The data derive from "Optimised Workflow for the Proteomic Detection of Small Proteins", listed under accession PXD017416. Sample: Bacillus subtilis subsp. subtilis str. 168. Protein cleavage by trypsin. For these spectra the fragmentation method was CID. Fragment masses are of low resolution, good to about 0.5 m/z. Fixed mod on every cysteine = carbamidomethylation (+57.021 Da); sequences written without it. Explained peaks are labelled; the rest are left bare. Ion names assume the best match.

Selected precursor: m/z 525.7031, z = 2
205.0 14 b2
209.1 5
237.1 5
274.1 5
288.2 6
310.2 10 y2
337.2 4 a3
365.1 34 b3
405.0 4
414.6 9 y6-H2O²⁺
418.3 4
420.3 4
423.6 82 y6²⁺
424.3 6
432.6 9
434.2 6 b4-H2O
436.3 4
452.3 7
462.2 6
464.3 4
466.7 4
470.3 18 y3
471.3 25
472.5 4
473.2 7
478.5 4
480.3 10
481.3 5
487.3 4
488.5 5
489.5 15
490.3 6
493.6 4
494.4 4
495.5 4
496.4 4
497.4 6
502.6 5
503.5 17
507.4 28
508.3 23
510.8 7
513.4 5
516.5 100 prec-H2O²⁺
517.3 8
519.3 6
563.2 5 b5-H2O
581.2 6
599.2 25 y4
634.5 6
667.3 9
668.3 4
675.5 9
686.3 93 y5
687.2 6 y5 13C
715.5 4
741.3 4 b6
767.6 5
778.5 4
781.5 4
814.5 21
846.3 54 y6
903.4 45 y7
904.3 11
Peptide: FGCSECYK
Confidence: very high
Next best: none
PTMs: only the fixed ones; Molecular formula: C44H63N11O15S2; Calculated mass: 1049.3947 Da; Precursor mass error: -2.9 ppm; Protein match: Protein-arginine kinase activator protein (mcsA, P37569); Taxon: Bacillus subtilis; Observed mass: 1049.392 Da